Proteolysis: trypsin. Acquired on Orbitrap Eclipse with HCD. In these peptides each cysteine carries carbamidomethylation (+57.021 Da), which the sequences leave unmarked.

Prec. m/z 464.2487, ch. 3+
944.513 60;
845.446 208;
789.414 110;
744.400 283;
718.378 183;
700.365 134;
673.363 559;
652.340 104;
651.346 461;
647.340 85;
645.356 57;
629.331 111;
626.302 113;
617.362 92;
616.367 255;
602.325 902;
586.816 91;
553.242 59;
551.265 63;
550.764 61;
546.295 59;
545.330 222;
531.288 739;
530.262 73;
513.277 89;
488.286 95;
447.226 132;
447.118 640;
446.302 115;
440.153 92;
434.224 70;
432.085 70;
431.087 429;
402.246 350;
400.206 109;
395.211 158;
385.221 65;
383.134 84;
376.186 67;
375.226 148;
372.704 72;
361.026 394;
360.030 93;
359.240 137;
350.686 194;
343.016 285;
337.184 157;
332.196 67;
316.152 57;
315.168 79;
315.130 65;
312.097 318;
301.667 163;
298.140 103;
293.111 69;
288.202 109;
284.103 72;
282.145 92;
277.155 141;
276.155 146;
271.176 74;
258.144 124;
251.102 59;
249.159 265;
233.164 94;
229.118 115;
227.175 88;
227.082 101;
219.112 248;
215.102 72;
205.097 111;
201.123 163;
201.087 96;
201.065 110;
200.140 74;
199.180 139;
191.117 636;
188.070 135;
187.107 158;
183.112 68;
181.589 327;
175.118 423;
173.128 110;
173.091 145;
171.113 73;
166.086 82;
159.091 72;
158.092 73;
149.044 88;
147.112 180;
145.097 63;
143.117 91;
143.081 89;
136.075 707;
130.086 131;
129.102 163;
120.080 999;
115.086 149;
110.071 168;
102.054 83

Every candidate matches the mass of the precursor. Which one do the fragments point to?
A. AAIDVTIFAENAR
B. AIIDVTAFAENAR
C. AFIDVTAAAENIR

C: AFIDVTAAAENIR.

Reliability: 0.99
Fragment annotation:
102.054  imm E
115.086  internal-AA-CO
120.080  imm F
143.081  internal-AA
145.097  internal-TA-CO
158.092  y1-NH3
173.091  internal-TA
173.128  internal-VT-CO
175.118  y1
183.112  internal-VT-H2O
187.107  internal-DV-CO
191.117  a2
201.087  internal-AE
201.123  internal-VT
215.102  internal-DV
219.112  b2
229.118  internal-ID
271.176  y2-NH3
288.202  y2
298.140  internal-DVT-H2O
301.667  y5^2
315.130  internal-AEN
315.168  internal-TAAA
316.152  internal-DVT
332.196  b3
337.184  y6^2
372.704  y7^2
376.186  internal-FID
385.221  y3-NH3
402.246  y3
447.226  b4
513.277  y4-H2O
531.288  y4
546.295  b5
586.816  y11^2
602.325  y5
629.331  b6-H2O
647.340  b6
651.346  y12-H2O^2
673.363  y6
700.365  b7-H2O
718.378  b7
744.400  y7
789.414  b8
845.446  y8
944.513  y9